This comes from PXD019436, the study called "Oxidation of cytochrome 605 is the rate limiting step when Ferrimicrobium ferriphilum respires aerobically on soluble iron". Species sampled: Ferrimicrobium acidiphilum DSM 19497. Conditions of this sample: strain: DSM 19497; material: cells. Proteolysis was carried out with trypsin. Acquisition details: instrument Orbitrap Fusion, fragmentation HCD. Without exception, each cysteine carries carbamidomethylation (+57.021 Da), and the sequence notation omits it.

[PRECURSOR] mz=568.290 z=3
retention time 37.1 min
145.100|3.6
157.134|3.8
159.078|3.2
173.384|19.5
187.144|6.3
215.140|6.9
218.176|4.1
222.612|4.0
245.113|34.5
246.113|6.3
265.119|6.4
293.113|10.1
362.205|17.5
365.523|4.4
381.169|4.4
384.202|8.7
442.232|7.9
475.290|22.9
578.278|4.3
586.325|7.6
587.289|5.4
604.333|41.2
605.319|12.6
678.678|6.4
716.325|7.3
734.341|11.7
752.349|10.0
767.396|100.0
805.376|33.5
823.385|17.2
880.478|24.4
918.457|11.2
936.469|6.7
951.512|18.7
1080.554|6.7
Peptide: SGTLTYQ[+0.9840]ALYELSQK
Estimated probability: 0.98
Alternative assignments: nothing close
PTMs: deamidation on Q7; Calculated mass: 1701.8461 Da; Matched intensity: 77%; Bond coverage: 8 of 14; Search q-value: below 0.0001; Protein match: Succinate--CoA ligase [ADP-forming] subunit alpha (sucD, A0A0D8FSZ0); Location: 157-171; Protein's organism: Ferrimicrobium acidiphilum; Precursor neutral mass: 1701.848 Da; Order taken from the database: S1-T3, L4-Y6, S13-K15
Explained peaks: 159.08 internal GT, 187.14 internal TL-CO, 215.14 internal TL, 246.11 b3+, 265.12 internal TY, 293.11 internal YQ[+0.9840], 362.21 y3+, 384.20 y6++, 442.23 b5-H2O+, 475.29 y4+, 586.33 y5-H2O+, 604.33 y5+, 734.34 b7-H2O+, 752.35 b7+, 767.40 y6+, 805.38 b8-H2O+, 823.39 b8+, 880.48 y7+, 918.46 b9-H2O+, 936.47 b9+, 951.51 y8+, 1080.55 y9+